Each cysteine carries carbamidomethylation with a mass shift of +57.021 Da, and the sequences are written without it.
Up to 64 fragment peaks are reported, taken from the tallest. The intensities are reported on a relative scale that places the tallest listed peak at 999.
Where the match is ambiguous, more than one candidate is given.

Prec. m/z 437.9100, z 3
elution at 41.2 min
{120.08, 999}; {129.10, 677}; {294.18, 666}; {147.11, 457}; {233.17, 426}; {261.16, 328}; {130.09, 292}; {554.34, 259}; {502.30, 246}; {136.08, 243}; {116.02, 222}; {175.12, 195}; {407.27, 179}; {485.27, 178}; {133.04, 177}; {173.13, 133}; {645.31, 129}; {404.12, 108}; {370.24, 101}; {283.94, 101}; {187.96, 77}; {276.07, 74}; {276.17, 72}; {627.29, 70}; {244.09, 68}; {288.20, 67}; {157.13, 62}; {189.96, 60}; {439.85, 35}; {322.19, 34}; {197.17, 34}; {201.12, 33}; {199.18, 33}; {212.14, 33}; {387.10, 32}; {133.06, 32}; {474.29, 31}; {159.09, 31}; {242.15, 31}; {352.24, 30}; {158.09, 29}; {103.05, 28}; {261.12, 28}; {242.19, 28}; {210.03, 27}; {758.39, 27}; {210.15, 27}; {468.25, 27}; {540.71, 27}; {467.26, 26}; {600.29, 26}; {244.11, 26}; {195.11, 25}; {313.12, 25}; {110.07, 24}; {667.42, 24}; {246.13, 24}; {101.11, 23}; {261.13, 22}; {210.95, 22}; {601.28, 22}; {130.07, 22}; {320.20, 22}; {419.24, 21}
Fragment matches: [(147.11, "y1"), (294.18, "y2"), (407.27, "y3"), (554.34, "y4"), (667.42, "y5"), (242.19, "b2"), (370.24, "b3"), (485.27, "b4"), (645.31, "b5"), (758.39, "b6"), (129.10, "y1-H2O"), (130.09, "y1-NH3"), (276.17, "y2-H2O"), (352.24, "b3-H2O"), (467.26, "b4-H2O"), (468.25, "b4-NH3"), (627.29, "b5-H2O"), (101.11, "a1"), (233.17, "internal-IF-CO"), (242.15, "internal-IQ"), (244.09, "internal-QD"), (261.16, "internal-IF"), (276.07, "internal-DC"), (404.12, "internal-QDC"), (120.08, "imm. F"), (133.04, "imm. C(cam)")]
Proposed peptide: KIQDCIFLFK, probability 0.99
Theoretical neutral mass: 1310.7057 Da; Precursor error: +1.9 ppm; Cleavages seen: 8 of 9; Protein match: Dynein axonemal heavy chain 8 (DNAH8, Q96JB1); Location: 320-329; Taxon: Homo sapiens; Precursor neutral mass: 1310.708 Da; Order not fixed by the main ion series: K1-I2

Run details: The sample was obtained from Homo sapiens. Sample details: material: ejaculated spermatozoa. The protease here was trypsin. For these spectra the fragmentation method was HCD.